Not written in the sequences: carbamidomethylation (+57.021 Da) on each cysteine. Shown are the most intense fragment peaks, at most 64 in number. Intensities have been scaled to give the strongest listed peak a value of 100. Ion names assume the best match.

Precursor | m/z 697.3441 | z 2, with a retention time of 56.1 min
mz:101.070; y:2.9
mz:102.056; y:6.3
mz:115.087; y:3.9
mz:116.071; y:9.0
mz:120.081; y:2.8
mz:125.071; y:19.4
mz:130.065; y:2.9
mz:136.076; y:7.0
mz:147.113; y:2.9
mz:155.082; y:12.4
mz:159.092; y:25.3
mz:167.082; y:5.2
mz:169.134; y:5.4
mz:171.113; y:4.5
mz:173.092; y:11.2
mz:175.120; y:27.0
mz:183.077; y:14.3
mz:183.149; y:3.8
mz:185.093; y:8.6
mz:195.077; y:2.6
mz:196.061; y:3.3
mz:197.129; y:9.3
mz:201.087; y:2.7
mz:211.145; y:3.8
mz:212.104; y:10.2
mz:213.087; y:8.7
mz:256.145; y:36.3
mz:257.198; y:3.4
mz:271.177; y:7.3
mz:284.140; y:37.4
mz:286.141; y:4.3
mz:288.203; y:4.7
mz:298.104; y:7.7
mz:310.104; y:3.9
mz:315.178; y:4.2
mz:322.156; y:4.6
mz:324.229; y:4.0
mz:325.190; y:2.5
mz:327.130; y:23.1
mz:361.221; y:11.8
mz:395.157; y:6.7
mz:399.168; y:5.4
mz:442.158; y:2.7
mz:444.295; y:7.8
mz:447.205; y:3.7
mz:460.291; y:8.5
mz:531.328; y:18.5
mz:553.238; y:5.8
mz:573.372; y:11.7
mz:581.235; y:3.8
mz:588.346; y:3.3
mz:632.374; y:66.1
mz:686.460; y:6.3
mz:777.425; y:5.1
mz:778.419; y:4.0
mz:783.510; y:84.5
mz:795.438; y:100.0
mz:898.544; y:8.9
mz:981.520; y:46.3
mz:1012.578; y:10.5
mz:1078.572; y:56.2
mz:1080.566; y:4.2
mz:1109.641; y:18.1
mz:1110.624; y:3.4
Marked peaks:
mz,ion
175.12,y1 +R
288.20,y2 +L
444.30,y4 +GV
531.33,y5 +S
632.37,y6 +T
795.44,y7 +Y
981.52,y8 +W
1078.57,y9 +P
201.09,b2 +EA
271.18,y2-NH3
777.43,y7-H2O
778.42,y7-NH3
183.08,b2-H2O
298.10,b3-H2O
395.16,b4-H2O
581.24,b5-H2O
102.06,a1
173.09,a2
185.09,int DP-CO
213.09,int DP
256.15,int PW-CO
284.14,int PW
399.17,int DPW
447.21,int PWY
136.08,imm Y
159.09,imm W
Rank 1: EADPWYTSGVLR
Estimated confidence: 0.99
Alternative assignments: none found
Modifications: none
Chemical formula: C63H92N16O20
Theoretical neutral mass: 1392.6674 Da
Error: +4.5 ppm
Bonds covered: 9 of 11
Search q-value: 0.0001
Protein match: Sodium ion-translocating decarboxylase, beta subunit (HMPREF9195_01430, A0AA87NSP9)
Residues: 67-78
Stretches of unproven order: E1-A2, G9-V10
Likely interfering peptide: LGDPNDPLLVSVR/2 at m/z 697.89, with b2 171.11, b3 286.14, y3 361.22, y4 460.29, y5 573.37, y6 686.46, y7 783.51, y8 898.54, y9 1012.58, y10 1109.64

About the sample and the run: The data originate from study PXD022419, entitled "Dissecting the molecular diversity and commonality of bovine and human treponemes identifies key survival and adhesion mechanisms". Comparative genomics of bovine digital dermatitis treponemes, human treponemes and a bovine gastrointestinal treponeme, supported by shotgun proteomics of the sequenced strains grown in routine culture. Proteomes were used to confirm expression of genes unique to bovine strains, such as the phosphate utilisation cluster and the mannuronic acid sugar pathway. Experimental condition: organism: Treponema sp. T19; material: cell pellet. The proteins were cleaved with trypsin. The data come from Q Exactive.